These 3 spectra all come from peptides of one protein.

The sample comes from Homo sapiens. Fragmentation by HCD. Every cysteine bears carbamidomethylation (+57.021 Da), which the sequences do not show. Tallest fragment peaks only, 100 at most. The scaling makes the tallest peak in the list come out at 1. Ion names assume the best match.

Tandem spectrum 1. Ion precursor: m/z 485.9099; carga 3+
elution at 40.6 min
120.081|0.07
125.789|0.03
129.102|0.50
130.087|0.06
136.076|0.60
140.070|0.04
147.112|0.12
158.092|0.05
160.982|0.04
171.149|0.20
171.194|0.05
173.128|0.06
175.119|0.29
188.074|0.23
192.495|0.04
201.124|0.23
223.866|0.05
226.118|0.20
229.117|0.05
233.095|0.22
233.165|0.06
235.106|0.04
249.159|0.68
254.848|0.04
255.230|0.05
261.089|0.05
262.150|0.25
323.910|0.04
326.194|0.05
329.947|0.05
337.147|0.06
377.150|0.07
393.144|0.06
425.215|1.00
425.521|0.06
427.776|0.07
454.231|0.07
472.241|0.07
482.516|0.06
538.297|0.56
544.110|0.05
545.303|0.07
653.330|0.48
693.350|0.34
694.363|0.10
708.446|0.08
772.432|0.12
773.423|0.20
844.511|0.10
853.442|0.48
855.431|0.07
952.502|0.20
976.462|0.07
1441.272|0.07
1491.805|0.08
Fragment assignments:
y1: 175.119
y2: 262.150
y3: 425.215
y4: 538.297
y5: 653.330
y7: 853.442
y8: 952.502
b2: 261.089
y1-NH3: 158.092
b6-NH3²⁺: 337.147
a2: 233.095
internal SL-CO: 173.128
internal SL: 201.124
internal LD: 229.117
internal EDKV: 472.241
immonium Y: 136.076
Peptide: MEDKVSLDIYSR
Conf.: 99%

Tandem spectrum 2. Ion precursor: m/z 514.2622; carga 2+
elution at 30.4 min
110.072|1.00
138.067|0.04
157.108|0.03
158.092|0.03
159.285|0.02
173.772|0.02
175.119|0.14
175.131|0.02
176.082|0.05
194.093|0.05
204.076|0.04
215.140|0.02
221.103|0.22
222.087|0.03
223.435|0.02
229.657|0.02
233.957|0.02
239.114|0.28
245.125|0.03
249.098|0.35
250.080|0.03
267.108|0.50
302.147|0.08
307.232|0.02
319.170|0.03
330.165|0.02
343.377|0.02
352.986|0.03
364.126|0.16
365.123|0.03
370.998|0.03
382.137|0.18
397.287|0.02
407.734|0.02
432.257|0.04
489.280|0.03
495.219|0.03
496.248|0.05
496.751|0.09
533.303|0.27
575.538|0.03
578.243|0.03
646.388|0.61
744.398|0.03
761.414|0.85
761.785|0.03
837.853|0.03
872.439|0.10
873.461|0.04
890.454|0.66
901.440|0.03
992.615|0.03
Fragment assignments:
y1: 175.119
y3: 319.170
y4: 432.257
y5: 533.303
y6: 646.388
y7: 761.414
y8: 890.454
b2: 267.108
b3: 382.137
b4: 495.219
y1-H2O: 157.108
y1-NH3: 158.092
y2-NH3: 245.125
y3-NH3: 302.147
y8-H2O: 872.439
b2-H2O: 249.098
b3-H2O: 364.126
a2: 239.114
internal IT: 215.140
internal DIT: 330.165
immonium H: 110.072
Peptide: HEDITLGSR
Conf.: 99%

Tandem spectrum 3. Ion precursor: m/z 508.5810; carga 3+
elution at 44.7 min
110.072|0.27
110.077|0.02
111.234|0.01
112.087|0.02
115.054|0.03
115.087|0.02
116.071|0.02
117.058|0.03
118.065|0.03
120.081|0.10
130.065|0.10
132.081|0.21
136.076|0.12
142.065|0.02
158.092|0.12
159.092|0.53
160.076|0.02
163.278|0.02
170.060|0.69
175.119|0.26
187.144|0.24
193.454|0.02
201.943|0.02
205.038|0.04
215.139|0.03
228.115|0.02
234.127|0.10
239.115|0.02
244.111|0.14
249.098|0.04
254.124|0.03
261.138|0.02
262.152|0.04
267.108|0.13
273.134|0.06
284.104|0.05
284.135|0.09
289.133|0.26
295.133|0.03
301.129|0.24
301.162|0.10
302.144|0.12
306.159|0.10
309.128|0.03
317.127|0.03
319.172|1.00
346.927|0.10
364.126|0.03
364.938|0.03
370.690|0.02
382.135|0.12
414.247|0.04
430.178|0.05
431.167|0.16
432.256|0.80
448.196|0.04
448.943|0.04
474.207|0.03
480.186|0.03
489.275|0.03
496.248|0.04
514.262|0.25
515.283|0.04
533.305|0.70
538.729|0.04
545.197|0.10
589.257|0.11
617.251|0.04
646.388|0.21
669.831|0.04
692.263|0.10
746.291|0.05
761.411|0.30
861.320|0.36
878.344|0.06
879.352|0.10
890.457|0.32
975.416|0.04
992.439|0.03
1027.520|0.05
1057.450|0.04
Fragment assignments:
y1: 175.119
y2: 262.152
y3: 319.172
y4: 432.256
y5: 533.305
y6: 646.388
y7: 761.411
y8: 890.457
y9: 1027.520
y9²⁺: 514.262
b6: 878.344
y1-NH3: 158.092
y3-H2O: 301.162
y3-NH3: 302.144
y4-H2O: 414.247
a2: 306.159
internal IT-CO: 187.144
internal IT: 215.139
internal HE-CO: 239.115
internal HE-H2O: 249.098
internal HE: 267.108
internal YH-CO: 273.134
internal YH: 301.129
internal HED-H2O: 364.126
internal HED: 382.135
internal FYH: 448.196
internal YHED: 545.197
immonium H: 110.072
immonium R-NH3: 112.087
immonium F: 120.081
immonium Y: 136.076
immonium W: 159.092
Peptide: WFYHEDITLGSR
Conf.: 99%

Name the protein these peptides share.
Fc receptor-like protein 1 (FCRL1, Q96LA6).

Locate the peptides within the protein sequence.
WFYHEDITLGSR (241-252), HEDITLGSR (244-252), MEDKVSLDIYSR (403-414).

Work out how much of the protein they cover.
They cover 24 of 429 residues (6%).